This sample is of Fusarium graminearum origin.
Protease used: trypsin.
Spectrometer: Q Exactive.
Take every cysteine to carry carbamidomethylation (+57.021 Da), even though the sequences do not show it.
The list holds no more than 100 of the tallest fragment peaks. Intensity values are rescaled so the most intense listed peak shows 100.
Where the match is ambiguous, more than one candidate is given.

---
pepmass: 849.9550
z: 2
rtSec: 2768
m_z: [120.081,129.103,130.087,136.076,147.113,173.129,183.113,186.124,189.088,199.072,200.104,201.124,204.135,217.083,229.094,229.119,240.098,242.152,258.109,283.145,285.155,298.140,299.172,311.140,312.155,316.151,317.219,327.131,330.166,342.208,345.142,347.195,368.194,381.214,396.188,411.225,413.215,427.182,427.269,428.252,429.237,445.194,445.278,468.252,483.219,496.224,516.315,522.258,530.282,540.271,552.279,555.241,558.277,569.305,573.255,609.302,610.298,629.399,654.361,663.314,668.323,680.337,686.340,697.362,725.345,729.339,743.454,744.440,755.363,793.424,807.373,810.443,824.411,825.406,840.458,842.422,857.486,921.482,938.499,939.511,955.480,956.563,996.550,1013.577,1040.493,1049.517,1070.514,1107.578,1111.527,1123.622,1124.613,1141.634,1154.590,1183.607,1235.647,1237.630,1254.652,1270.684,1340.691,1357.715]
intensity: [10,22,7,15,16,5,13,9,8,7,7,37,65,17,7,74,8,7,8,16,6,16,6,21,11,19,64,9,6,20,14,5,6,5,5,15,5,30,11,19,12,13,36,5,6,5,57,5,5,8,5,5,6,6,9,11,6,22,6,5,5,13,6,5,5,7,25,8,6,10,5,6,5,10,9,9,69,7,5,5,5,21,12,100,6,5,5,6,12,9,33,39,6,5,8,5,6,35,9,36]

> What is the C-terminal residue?
K, lysine.

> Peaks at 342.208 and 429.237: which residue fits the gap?
The separation is 87.029, consistent with serine (S) at residue mass 87.032.

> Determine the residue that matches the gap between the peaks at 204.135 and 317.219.
Here the gap is 113.084, a match for leucine or isoleucine (L/I) with its residue mass of 113.084.

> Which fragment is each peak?
y1: 147.113
y2: 204.135
y3: 317.219
y4: 445.278
y5: 516.315
y6: 629.399
y7: 743.454
y8: 857.486
y9: 956.563
y10: 1013.577
y11: 1141.634
y12: 1270.684
y13: 1357.715
y15++: 793.424
b2: 229.119
b3: 342.208
b4: 429.237
b5: 558.277
b6: 686.340
b8: 842.422
b10: 1070.514
b11: 1183.607
b12: 1254.652
y1-H2O: 129.103
y1-NH3: 130.087
y2-H2O: 186.124
y4-H2O: 427.269
y4-NH3: 428.252
y8-NH3: 840.458
y10-NH3: 996.550
y11-NH3: 1124.613
y13-NH3: 1340.691
b4-H2O: 411.225
b5-H2O: 540.271
b6-H2O: 668.323
b7-H2O: 725.345
b8-H2O: 824.411
b8-NH3: 825.406
a2: 201.124
a5: 530.282
int. SE-CO: 189.088
int. SE-H2O: 199.072
int. AQ: 200.104
int. SE: 217.083
int. NN: 229.094
int. EQ-H2O: 240.098
int. QL: 242.152
int. EQ: 258.109
int. QGV: 285.155
int. DLS-H2O: 298.140
int. NLA: 299.172
int. LSE-H2O: 312.155
int. DLS: 316.151
int. SEQ-H2O: 327.131
int. LSE: 330.166
int. SEQ: 345.142
int. NNLA: 413.215
int. DLSE: 445.194

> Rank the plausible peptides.
#1 IDLSEQGVNNLAQLGK - 99%

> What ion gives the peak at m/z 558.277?
m/z 558.277, ion b5, the first 5 residues (IDLSE), charge 1+.

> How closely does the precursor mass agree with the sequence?
theoretical_mz=849.9547; error=+0.4 ppm.